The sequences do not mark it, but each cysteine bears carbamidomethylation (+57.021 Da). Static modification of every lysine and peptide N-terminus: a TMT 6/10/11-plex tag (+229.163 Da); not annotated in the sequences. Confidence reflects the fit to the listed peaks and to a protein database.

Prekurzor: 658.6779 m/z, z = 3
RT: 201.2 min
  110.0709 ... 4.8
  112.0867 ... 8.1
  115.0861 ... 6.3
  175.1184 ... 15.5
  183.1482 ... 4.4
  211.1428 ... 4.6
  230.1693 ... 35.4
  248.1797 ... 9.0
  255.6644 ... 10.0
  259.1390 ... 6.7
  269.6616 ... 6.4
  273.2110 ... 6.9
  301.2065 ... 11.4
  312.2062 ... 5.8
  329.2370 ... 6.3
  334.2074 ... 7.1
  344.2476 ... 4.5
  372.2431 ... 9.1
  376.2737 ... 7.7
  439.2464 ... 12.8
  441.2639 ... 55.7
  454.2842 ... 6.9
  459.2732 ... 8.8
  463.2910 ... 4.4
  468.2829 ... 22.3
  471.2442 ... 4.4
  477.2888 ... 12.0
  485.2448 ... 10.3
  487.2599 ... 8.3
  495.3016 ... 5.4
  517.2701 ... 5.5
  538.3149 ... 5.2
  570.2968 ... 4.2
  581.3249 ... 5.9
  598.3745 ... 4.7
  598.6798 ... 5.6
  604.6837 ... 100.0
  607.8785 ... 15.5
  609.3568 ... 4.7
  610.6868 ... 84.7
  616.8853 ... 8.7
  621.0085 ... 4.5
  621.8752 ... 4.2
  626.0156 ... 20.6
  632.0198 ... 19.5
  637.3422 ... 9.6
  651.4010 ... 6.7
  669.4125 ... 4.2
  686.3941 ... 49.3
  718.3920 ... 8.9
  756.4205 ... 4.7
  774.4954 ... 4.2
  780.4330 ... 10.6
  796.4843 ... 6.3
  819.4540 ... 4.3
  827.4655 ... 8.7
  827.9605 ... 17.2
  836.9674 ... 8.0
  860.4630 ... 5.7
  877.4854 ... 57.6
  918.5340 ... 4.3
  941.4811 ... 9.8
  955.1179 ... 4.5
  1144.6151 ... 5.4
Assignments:
- 175.1184: y1 +R
- 487.2599: y4 +PNT
- 941.4811: y8
- 471.2442: y8(2+)
- 718.3920: y13(2+)
- 301.2065: b1 +A
- 372.2431: b2 +A
- 517.2701: b8(2+)
- 259.1390: y2-NH3
- 570.2968: y5-CH4SO
- 780.4330: y7-CH4SO
- 877.4854: y8-CH4SO
- 439.2464: y8-CH4SO(2+)
- 686.3941: y13-CH4SO(2+)
- 441.2639: b3-H3PO4
- 538.3149: b4-H3PO4
- 651.4010: b5-H3PO4
- 468.2829: b8-H3PO4(2+)
- 621.8752: b11-H3PO4(2+)
- 273.2110: a1
- 344.2476: a2
- 626.0156: parent-H3PO4(3+)
- 637.3422: parent-CH4SO(3+)
- 495.3016: int. PLAGR
- 112.0867: Imm-R-NH3
- 230.1693: whole tag
Possible identities:
- AAS[Phospho]PLAGRPPIM[Oxidation]PNTR, probability 0.99
Calculated monoisotopic mass: 1973.0121 Da
Mass error: -0.1 ppm
Bond coverage: 6 of 15
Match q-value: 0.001
Residues the ladder does not order: P4-R8, P9-M12, P13-T15

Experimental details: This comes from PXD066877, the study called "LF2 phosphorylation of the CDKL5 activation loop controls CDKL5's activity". Organism of origin: Chlamydomonas reinhardtii. Sample details: method: TMT 6-plex, Q Exactive Plus. Enzyme: trypsin. Fragmentation = HCD.